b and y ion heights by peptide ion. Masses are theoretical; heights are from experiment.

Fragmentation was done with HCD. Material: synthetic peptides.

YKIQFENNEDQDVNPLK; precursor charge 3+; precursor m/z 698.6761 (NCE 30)
357.250   999 (y(3))
928.473   759 (y(8))
685.388   649 (y(6))
471.293   519 (y(4))
813.446   490 (y(7))
147.113   470 (y(1))
570.361   410 (y(5))
1171.559   310 (y(10))
923.462   230 (b(7))
1057.516   230 (y(9))
1037.505   100 (b(8))
260.197   90 (y(2))
583.777   70 (b(9) 2+)
405.213   50 (b(6) 2+)

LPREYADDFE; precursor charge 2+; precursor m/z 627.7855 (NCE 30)
960.442   999 (b(8))
148.060   380 (y(1))
480.725   340 (b(8) 2+)
295.129   280 (y(2))
1107.510   230 (b(9))
845.415   170 (b(7))
730.388   120 (b(6))
659.351   70 (b(5))
1141.480   60 (y(9))
423.211   50 (b(7) 2+)
211.144   30 (b(2))
367.245   30 (b(3))
496.288   30 (b(4))
554.259   30 (b(9) 2+)

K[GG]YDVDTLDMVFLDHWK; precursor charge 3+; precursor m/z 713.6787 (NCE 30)
845.430   999 (y(6))
1064.490   430 (b(8))
944.499   320 (y(7))
836.378   310 (b(6))
698.362   300 (y(5))
585.278   220 (y(4))
1190.566   200 (y(9))
532.748   190 (b(8) 2+)
470.251   180 (y(3))
735.331   180 (b(5))
1195.530   180 (b(9))
333.192   150 (y(2))
423.219   140 (y(6) 2+)
949.463   140 (b(7))
620.304   120 (b(4))
1075.539   120 (y(8))
472.753   100 (y(7) 2+)
867.414   100 (y(14) 2+)
406.208   80 (b(2))
521.235   80 (b(3))
147.113   70 (y(1))
538.273   70 (y(8) 2+)
948.945   60 (y(15) 2+)
595.787   50 (y(9) 2+)
418.693   40 (b(6) 2+)
598.269   40 (b(9) 2+)
760.366   40 (y(12) 2+)
809.900   40 (y(13) 2+)
1294.598   40 (b(10))
136.074   30 (Imm-Y)
475.235   30 (b(7) 2+)
652.329   30 (y(10) 2+)
702.853   30 (y(11) 2+)
349.685   20 (y(5) 2+)
647.803   20 (b(10) 2+)
1303.650   20 (y(10))

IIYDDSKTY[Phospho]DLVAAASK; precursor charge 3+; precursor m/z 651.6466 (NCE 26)
863.882   999 (y(15) 2+)
227.175   160 (b(2))
920.424   130 (y(16) 2+)
782.351   90 (y(14) 2+)
667.324   70 (y(12) 2+)
447.256   50 (y(5))
724.837   50 (y(13) 2+)
234.145   30 (y(2))
546.325   30 (y(6))
305.182   20 (y(3))
376.219   20 (y(4))
590.252   20 (b(9) 2+)
147.113   10 (y(1))
623.808   10 (y(11) 2+)
659.409   10 (y(7))
774.436   10 (y(8))
1017.465   10 (y(9))
1118.513   10 (y(10))

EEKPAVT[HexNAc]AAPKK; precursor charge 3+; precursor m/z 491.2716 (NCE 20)
372.261   999 (y(3))
387.187   749 (b(3))
443.298   599 (y(4))
147.113   549 (y(1))
514.335   450 (y(5))
654.346   420 (b(6))
259.092   360 (b(2))
607.361   130 (y(10) 2+)

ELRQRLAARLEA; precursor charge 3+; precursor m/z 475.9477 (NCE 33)
630.357   999 (y(6))
514.304   845 (y(9) 2+)
559.320   845 (y(5))
342.201   615 (b(5) 2+)
450.275   615 (y(8) 2+)
743.441   538 (y(7))
469.780   230 (b(8) 2+)
488.283   230 (y(4))
243.134   154 (b(2))
399.235   154 (b(3))
434.262   77 (b(7) 2+)

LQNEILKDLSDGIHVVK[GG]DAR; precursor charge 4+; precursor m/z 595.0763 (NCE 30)
712.718   999 (y(18) 3+)
246.156   380 (y(2))
755.405   380 (y(19) 3+)
242.150   260 (b(2))
769.900   250 (y(13) 2+)
655.844   220 (y(11) 2+)
702.389   210 (y(5))
554.815   190 (y(9) 2+)
833.947   170 (y(14) 2+)
469.762   160 (y(7) 2+)
801.458   160 (y(6))
712.386   140 (y(12) 2+)
890.489   140 (y(15) 2+)
612.328   90 (y(10) 2+)
631.690   90 (y(16) 3+)
674.704   90 (y(17) 3+)
603.321   80 (y(4))
938.517   80 (y(7))
556.301   70 (y(14) 3+)
947.031   70 (y(16) 2+)
593.995   60 (y(15) 3+)
485.235   50 (b(4))
477.766   40 (b(8) 2+)
526.282   40 (b(14) 3+)
598.320   40 (b(5))
711.383   40 (b(18) 3+)
175.119   30 (y(1))
356.193   30 (b(3))
361.183   30 (y(3))
1011.553   30 (y(17) 2+)
401.233   20 (y(6) 2+)
954.525   20 (b(8))
635.338   10 (b(11) 2+)
1108.622   10 (y(9))

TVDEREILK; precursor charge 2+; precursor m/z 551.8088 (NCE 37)
902.494   999 (y(7))
147.113   624 (y(1))
730.337   624 (b(6))
843.421   606 (b(7))
787.467   321 (y(6))
956.505   285 (b(8))
201.123   250 (b(2))
260.197   250 (y(2))
394.237   178 (y(6) 2+)
601.294   125 (b(5))
658.425   107 (y(5))
365.672   89 (b(6) 2+)
501.285   89 (y(8) 2+)
1001.563   89 (y(8))
316.150   54 (b(3))
373.281   54 (y(3))
451.751   54 (y(7) 2+)
502.324   18 (y(4))

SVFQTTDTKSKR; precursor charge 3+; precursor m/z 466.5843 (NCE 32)
936.511   999 (y(8))
606.323   789 (y(10) 2+)
468.759   659 (y(8) 2+)
619.389   430 (y(5))
835.463   430 (y(7))
175.119   410 (y(1))
187.108   370 (b(2))
310.198   330 (y(5) 2+)
390.246   320 (y(3))
734.416   310 (y(6))
532.788   270 (y(9) 2+)
418.235   190 (y(7) 2+)
518.341   120 (y(4))
367.711   70 (y(6) 2+)
303.214   60 (y(2))

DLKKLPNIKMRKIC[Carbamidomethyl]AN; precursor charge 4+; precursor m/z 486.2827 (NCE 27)
572.004   999 (y(14) 3+)
604.023   999 (b(15) 3+)
133.061   695 (y(1))
486.607   521 (y(12) 3+)
529.306   304 (y(13) 3+)
672.866   304 (y(11) 2+)
448.913   217 (y(11) 3+)
229.118   174 (b(2))
580.344   174 (b(14) 3+)
729.408   130 (y(12) 2+)
510.776   87 (y(8) 2+)
527.001   87 (b(13) 3+)
609.699   87 (y(15) 3+)
624.339   87 (y(10) 2+)
793.455   87 (y(13) 2+)
204.098   43 (y(2))
405.248   43 (b(7) 2+)
485.308   43 (b(4))

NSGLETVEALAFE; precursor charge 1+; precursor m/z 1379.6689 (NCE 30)
901.426   999 (b(9))
501.230   979 (b(5))
701.346   649 (b(7))
372.188   589 (b(4))
259.104   569 (b(3))
602.278   549 (b(6))
202.082   529 (b(2))
830.389   420 (b(8))
1085.547   310 (b(11))

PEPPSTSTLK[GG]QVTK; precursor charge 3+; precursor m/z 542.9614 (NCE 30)
700.891   999 (y(12) 2+)
717.425   350 (y(5))
227.103   330 (b(2))
830.509   170 (y(6))
248.160   150 (y(2))
652.364   130 (y(11) 2+)
147.113   100 (y(1))
475.287   100 (y(4))
931.557   90 (y(7))
347.229   70 (y(3))
1018.589   70 (y(8))
696.320   60 (b(7))
797.368   60 (b(8))
466.282   50 (y(7) 2+)
609.288   50 (b(6))
324.155   40 (b(3))
415.758   40 (y(6) 2+)
508.240   40 (b(5))
359.216   20 (y(5) 2+)
509.798   20 (y(8) 2+)
910.452   20 (b(9))
1206.669   20 (y(10))
1303.722   20 (y(11))
421.208   10 (b(4))
1119.637   10 (y(9))

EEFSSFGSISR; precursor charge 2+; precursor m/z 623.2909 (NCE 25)
519.289   999 (y(5))
666.357   789 (y(6))
840.421   679 (y(8))
753.389   659 (y(7))
987.489   599 (y(9))
259.092   430 (b(2))
494.248   240 (y(9) 2+)
262.151   140 (y(2))
462.267   140 (y(4))
375.235   100 (y(3))
406.161   100 (b(3))
175.119   40 (y(1))
493.193   40 (b(4))
420.714   30 (y(8) 2+)
580.225   30 (b(5))
333.682   20 (y(6) 2+)
377.198   20 (y(7) 2+)
558.770   20 (y(10) 2+)
727.293   20 (b(6))

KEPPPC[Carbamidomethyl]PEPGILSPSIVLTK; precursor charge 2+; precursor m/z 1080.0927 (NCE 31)
951.524   999 (y(18) 2+)
902.997   390 (y(17) 2+)
248.160   180 (y(2))
361.245   120 (y(3))
1224.756   120 (y(12))
1450.852   100 (y(14))
460.313   80 (y(4))
854.471   80 (y(16) 2+)
757.482   70 (y(7))
1402.703   50 (b(13))
1707.935   50 (y(16))
147.113   40 (y(1))
355.198   40 (b(3))
935.429   40 (b(8))
612.882   30 (y(12) 2+)
701.855   30 (b(13) 2+)
709.334   30 (b(6))
844.514   30 (y(8))
957.598   30 (y(9))
1016.045   30 (y(19) 2+)
1804.988   30 (y(17))
258.145   20 (b(2))
793.898   20 (b(15) 2+)
805.945   20 (y(15) 2+)
850.440   20 (b(16) 2+)
899.974   20 (b(17) 2+)
1202.587   20 (b(11))
1699.872   20 (b(16))
1798.941   10 (b(17))